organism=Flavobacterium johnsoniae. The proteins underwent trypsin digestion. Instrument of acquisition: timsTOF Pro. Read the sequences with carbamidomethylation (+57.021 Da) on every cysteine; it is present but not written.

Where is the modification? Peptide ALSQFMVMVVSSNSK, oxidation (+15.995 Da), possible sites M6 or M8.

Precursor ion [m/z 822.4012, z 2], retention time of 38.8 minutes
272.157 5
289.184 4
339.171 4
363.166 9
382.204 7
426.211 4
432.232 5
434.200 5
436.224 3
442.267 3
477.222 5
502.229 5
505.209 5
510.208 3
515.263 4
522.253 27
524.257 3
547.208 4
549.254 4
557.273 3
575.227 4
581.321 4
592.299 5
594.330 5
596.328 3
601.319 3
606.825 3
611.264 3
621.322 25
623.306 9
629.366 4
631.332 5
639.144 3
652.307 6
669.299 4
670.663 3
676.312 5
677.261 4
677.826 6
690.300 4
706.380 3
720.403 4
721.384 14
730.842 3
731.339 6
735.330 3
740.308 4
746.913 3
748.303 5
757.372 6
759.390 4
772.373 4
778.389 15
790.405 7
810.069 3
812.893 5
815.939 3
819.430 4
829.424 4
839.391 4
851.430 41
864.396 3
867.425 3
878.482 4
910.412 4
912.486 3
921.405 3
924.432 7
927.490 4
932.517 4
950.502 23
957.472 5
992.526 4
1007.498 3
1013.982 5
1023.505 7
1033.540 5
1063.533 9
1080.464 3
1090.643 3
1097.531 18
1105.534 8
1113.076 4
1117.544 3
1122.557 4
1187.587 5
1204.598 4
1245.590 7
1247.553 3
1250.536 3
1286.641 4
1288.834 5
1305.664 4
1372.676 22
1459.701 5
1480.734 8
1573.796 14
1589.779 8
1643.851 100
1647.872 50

Modification site M6, peptide ALSQFM[Oxidation]VMVVSSNSK. Placement on M6 fits y8(2+) at 426.211, y8 at 851.430 and y9 at 950.502; placement on M8 does not.

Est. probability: 90%
Assigned peaks:
  272.157 b3
  363.166 internal SQF
  382.204 b4-H2O
  426.211 y8(2+)
  477.222 internal M[Oxidation]VMV
  522.253 y5
  621.322 y6
  676.312 b6-H2O
  677.826 y12-H2O(2+)
  720.403 y7
  778.389 y14-NH3(2+)
  851.430 y8
  924.432 b8
  950.502 y9
  1023.505 b9
  1033.540 y10-CH4SO
  1097.531 y10
  1105.534 b10-NH3
  1122.557 b10
  1372.676 y12
  1459.701 y13